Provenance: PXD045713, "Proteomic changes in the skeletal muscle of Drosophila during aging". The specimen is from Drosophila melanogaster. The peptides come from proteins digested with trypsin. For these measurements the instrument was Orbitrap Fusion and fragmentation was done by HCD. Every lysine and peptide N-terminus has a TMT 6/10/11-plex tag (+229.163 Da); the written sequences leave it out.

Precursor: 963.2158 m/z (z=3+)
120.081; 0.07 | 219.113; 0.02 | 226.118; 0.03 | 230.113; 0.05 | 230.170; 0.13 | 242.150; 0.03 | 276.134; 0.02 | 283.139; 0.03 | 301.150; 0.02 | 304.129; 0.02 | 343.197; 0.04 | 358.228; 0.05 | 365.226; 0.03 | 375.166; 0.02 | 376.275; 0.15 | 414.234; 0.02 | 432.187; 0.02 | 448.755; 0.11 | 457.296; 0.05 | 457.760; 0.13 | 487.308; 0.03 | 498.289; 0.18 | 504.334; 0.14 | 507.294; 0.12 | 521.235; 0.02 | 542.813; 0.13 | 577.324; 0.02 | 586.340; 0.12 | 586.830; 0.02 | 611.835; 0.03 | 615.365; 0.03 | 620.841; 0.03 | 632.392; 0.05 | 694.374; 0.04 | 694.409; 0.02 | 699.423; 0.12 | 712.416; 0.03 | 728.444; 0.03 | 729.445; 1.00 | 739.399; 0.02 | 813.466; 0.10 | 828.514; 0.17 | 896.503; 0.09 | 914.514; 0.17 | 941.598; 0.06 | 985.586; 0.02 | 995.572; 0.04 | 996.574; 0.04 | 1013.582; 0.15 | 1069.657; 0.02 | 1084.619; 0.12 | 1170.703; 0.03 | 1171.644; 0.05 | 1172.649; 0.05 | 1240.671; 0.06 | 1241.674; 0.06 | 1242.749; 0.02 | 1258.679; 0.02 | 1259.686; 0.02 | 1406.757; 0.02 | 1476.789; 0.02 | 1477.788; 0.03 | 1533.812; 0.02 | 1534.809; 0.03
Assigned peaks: 376.28 -> y1 +K | 504.33 -> y2 +Q | 632.39 -> y3 +Q | 729.45 -> y4 +P | 365.23 -> y4²⁺ | 828.51 -> y5 +V | 941.60 -> y6 +L | 1069.66 -> y7 +Q | 1170.70 -> y8 +T | 358.23 -> b1 +Q | 457.30 -> b2 +V | 586.34 -> b3 +E | 699.42 -> b4 +I | 813.47 -> b5 +N | 914.51 -> b6 +T | 1013.58 -> b7 +V | 1084.62 -> b8 +A | 1171.64 -> b9 +S | 1258.68 -> b10 +S | 1476.79 -> b12 +FA | 1533.81 -> b13 +G | 487.31 -> y2-NH3 | 615.37 -> y3-NH3 | 712.42 -> y4-NH3 | 896.50 -> b6-H2O | 995.57 -> b7-H2O | 1240.67 -> b10-H2O | 985.59 -> a7 | 219.11 -> int FA | 226.12 -> int PQ | 230.11 -> int TQ | 242.15 -> int QL | 276.13 -> int FAG | 283.14 -> int ATQ-H2O | 301.15 -> int ATQ | 343.20 -> int TQL | 414.23 -> int IATQ | 120.08 -> Imm-F | 230.17 -> whole tag | 996.57 -> b7-H2O+i | 1172.65 -> b9+i | 1241.67 -> b10-H2O+i | 1259.69 -> b10+i | 1477.79 -> b12+i | 1534.81 -> b13+i
Top hit: QVEINTVASSFAGIATQLVPQQK
Confidence in the match: confident
Close rivals: none close
Molecular formula: C123[13C]8H217N31[15N]2O39; Error: +1.2 ppm; Backbone bonds with an ion: 20 of 22; Source protein: Glutathione synthetase (A3FP35); Location: 147-169; Precursor neutral mass: 2886.626 Da; Residues the ladder does not order: F11-A12, I14-A15